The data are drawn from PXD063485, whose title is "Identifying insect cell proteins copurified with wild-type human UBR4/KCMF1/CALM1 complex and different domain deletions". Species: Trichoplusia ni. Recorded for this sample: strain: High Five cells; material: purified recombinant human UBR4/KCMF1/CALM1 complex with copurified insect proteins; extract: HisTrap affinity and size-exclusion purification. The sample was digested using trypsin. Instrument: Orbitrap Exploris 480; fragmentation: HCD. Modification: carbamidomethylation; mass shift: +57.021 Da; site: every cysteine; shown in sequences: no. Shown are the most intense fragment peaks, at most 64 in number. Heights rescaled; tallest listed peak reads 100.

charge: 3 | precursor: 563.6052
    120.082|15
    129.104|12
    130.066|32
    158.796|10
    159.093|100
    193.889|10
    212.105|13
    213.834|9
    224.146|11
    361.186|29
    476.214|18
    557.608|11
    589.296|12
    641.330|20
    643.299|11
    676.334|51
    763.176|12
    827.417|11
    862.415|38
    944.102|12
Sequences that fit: {"DSKPNVWWSLN[+0.9840]GER": 0.90}
PTMs: deamidation on N11; Calculated mass: 1687.7954 Da; From protein: Eukaryotic translation initiation factor 3 subunit I (LOC113494477, A0A7E5VK21); Measured neutral mass: 1687.794 Da
Annotated peaks:
    120.082|15 = unknown
    129.104|12 = unknown
    130.066|32 = unknown
    158.796|10 = unknown
    159.093|100 = immonium W
    193.889|10 = unknown
    212.105|13 = int. PN
    213.834|9 = unknown
    224.146|11 = unknown
    361.186|29 = y3+
    476.214|18 = y4+
    557.608|11 = p-H2O+++
    589.296|12 = y5+
    641.330|20 = b6+
    643.299|11 = unknown
    676.334|51 = y6+
    763.176|12 = unknown
    827.417|11 = b7+
    862.415|38 = y7+
    944.102|12 = unknown